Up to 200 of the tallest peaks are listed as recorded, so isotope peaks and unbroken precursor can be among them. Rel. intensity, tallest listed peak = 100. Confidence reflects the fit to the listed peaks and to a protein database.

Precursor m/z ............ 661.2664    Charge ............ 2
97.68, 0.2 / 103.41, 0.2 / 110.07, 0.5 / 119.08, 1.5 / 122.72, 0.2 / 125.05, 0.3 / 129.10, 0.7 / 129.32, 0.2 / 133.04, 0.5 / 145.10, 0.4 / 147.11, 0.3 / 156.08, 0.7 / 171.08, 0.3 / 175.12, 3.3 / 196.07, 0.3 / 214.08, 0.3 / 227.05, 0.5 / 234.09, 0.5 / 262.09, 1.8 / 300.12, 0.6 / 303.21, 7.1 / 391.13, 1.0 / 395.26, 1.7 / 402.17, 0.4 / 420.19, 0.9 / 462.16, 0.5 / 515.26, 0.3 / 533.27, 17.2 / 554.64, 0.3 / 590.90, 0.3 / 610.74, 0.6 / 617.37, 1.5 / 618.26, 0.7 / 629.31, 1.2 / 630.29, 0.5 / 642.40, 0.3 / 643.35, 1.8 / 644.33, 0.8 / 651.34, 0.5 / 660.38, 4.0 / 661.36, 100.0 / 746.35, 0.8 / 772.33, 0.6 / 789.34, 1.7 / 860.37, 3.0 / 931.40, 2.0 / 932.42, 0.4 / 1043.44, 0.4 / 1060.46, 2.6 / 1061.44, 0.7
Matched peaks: 110.07 -> imm(H), 133.04 -> imm(C(cam)), 175.12 -> y1, 234.09 -> a2, 262.09 -> b2, 391.13 -> b3, 462.16 -> b4, 610.74 -> y10^2, 629.31 -> y5, 789.34 -> y6, 860.37 -> y7, 931.40 -> y8, 1043.44 -> y9-NH3, 1060.46 -> y9
Putative peptide: TC(+57.02)EAAC(+57.02)SETHR
Confidence: 0.99
Calculated monoisotopic mass: 1320.5187 Da | Matched intensity: 12% | Bond coverage: 7 of 10 | Order taken from the database: S7-H10

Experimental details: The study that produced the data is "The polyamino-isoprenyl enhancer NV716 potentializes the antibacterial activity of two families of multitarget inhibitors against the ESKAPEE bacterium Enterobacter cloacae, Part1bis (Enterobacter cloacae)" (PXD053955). The analysed material came from Enterobacter cloacae. Sample conditions: strain: ATCC 23355; material: cell lysate; extract: streptavidin enrichment of click-labelled proteins. Protein cleavage by trypsin. The peptides were measured on Q Exactive Plus. Fragment m/z values are singly charged equivalents where a charge could be assigned, and as recorded otherwise.